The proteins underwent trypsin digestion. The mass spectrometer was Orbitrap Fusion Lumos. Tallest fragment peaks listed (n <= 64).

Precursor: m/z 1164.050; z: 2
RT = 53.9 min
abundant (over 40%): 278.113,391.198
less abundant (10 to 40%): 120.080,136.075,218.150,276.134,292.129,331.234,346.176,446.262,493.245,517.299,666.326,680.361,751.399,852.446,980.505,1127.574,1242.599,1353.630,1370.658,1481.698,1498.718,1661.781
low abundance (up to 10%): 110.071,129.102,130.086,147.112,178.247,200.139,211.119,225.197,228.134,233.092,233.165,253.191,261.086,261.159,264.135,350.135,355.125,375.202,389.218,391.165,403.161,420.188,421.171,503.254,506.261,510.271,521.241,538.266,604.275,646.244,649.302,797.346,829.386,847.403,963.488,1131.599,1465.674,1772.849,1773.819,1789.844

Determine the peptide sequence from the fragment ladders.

The precursor is at m/z 1164.050, its charge is 2+, and its neutral mass is 2326.085 Da.

y ladder, read from the C-terminal end, beginning with water plus a proton (19.018):
y1 147.112: +128.094 = K
y2 218.150: +71.038 = A
y3 331.234: +113.084 = L/I
y4 446.262: +115.028 = D
y5 517.299: +71.037 = A
y6 680.361: +163.062 = Y
y7 751.399: +71.038 = A
y8 852.446: +101.047 = T
y9 980.505: +128.059 = Q
y10 1127.574: +147.069 = F
y11 1242.599: +115.025 = D
y12 1370.658: +128.059 = Q
y13 1498.718: +128.060 = Q
y14 1661.781: +163.063 = Y
y15 1789.844: +128.063 = Q
Gap between the last y ion and the whole peptide (MH+): 537.25 = residues left unassigned

b fragments, read from the N-terminus, starting with one proton (1.007):
b2 278.113: +277.106 = possibly N + Y (order not shown)
b3 391.198: +113.085 = L/I
b4 538.266: +147.068 = F
b5 666.326: +128.060 = Q
b6 829.386: +163.060 = Y

Partial sequence: (277.106 Da)LFQYQQDFQTAYADLAK. L is written for L/I.

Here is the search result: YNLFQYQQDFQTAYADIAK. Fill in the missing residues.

- YN: calculated 277.106, observed 277.106
Its calculated mass is 2326.091 Da, and the precursor gives 2326.085.

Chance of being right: 0.99
Peak identities: imm. F at 120.080; y1-H2O at 129.102; y1-NH3 at 130.086; imm. Y at 136.075; y1 at 147.112; y2-H2O at 200.139; y2 at 218.150; int. NL at 228.134; int. LF-CO at 233.165; b2-NH3 at 261.086; int. LF at 261.159; int. QY-CO at 264.135; int. FQ at 276.134; b2 at 278.113; int. QY at 292.129; y3 at 331.234; int. YAD at 350.135; int. NLF at 375.202; int. LFQ at 389.218; b3 at 391.198; int. QYQ at 420.188; int. AYAD at 421.171; y4 at 446.262; a4 at 510.271; y5 at 517.299; b4-NH3 at 521.241; b4 at 538.266; b5-NH3 at 649.302; b5 at 666.326; y6 at 680.361; y7 at 751.399; b6 at 829.386; y8 at 852.446; y9 at 980.505; y10 at 1127.574; y11 at 1242.599; y12-NH3 at 1353.630; y12 at 1370.658; y13-NH3 at 1481.698; y13 at 1498.718; y14 at 1661.781; y15 at 1789.844